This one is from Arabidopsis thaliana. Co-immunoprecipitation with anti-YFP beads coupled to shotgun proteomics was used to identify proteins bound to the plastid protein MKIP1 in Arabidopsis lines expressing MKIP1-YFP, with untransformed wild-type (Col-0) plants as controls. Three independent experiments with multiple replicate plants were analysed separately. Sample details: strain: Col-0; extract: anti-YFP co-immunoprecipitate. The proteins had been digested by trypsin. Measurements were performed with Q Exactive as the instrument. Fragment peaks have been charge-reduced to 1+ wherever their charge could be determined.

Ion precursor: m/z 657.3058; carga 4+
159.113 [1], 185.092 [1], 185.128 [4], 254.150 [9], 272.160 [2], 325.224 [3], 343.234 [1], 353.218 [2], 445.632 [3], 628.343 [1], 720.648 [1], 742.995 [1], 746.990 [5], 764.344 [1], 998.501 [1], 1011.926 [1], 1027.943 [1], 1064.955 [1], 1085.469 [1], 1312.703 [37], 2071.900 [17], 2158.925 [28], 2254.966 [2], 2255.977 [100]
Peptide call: LASVPSGGGGGVAVASATSGGGGGGGASAAESK + a calcium ion in place of two protons (+37.947 Da) (site open) [40%]; else something else [60%]
Peak annotations: [(2255.977, "y(29)"), (2158.925, "y(28)"), (2071.900, "y(27)"), (254.150, "b(3)-H2O"), (185.128, "b(2)"), (353.218, "b(4)-H2O"), (272.160, "b(3)"), (1027.943, "y(27)-NH3(2+)"), (185.092, "PS internal")]